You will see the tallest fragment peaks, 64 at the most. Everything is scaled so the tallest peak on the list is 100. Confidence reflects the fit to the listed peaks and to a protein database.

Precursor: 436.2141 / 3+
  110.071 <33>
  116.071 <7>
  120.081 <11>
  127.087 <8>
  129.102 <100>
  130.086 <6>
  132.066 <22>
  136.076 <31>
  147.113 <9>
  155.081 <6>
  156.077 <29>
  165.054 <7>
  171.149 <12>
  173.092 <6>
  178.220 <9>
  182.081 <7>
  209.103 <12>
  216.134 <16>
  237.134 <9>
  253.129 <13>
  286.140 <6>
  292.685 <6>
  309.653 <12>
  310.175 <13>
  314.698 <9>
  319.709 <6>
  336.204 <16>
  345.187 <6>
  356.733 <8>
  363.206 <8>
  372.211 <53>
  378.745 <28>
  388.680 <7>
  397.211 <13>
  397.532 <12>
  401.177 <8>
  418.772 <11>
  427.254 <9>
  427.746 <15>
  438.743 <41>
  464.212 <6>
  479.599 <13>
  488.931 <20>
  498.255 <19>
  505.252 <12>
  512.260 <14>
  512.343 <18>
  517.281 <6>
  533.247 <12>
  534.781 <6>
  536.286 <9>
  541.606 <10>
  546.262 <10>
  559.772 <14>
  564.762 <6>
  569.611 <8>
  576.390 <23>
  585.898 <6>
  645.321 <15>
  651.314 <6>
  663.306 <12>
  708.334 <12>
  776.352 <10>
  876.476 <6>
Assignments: 182.08 y1 +Y, 310.18 y2 +K, 397.21 y3 +S, 498.26 y4 +T, 336.20 b3 +VVH, 536.29 b5 +AE, 651.31 b6 +D, 708.33 b7 +G, 171.15 a2, 110.07 imm(H), 136.08 imm(Y)
Potential peptides:
  VVHAEDGTTSKY	99%
Calculated monoisotopic mass: 1305.6201 Da
Mass error: +0.3 ppm
Cleavages seen: 8 of 11
Observed mass: 1305.620 Da

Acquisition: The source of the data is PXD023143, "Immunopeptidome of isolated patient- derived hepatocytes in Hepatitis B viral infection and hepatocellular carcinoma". The sample was taken from Homo sapiens. Protease: none. Instrument = Orbitrap Fusion Lumos; fragmentation = HCD.